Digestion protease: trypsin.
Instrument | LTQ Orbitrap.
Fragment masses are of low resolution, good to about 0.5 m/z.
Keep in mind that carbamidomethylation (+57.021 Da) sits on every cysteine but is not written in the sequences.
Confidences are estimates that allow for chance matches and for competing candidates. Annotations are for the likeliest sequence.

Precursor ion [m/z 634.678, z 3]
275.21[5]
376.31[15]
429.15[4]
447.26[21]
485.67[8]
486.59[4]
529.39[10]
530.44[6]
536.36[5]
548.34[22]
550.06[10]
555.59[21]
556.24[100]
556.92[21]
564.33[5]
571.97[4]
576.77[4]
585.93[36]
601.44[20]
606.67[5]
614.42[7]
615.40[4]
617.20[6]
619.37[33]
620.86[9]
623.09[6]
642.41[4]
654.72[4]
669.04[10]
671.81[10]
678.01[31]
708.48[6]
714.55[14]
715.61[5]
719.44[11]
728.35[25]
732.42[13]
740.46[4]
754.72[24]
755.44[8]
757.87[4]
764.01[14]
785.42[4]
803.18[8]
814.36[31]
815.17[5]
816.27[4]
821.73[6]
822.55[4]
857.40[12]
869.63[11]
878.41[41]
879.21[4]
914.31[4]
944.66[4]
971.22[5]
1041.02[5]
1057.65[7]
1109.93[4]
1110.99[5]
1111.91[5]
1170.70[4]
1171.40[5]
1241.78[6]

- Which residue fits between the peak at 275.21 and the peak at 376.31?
  Observed 101.10, residue mass 101.05, matched to threonine (T).

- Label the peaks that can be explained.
  y3	275.21
y4	376.31
y5	447.26
y6	548.34
y7	619.37
y8	732.42
b7	857.40
b10	1170.70
b10++	585.93
b11++	642.41
b12++	678.01
b13++	728.35
b14++	764.01
b15++	814.36
b17++	878.41
y7-H2O	601.44
y9-H2O	785.42
b10-H2O++	576.77
b12-H2O++	669.04
b13-H2O++	719.44
b17-H2O++	869.63

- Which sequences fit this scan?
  {"VRTEEELIEAIATATGAK": "confident"}

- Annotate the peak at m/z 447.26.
  m/z 447.26 is labelled y5, which refers to the last 5 residues (ATGAK), charge 1+.

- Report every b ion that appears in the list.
  b7, b10, b11, b12, b13, b14, b15 and b17.

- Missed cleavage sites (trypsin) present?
  The missed-cleavage count is 1, with no cut after R2.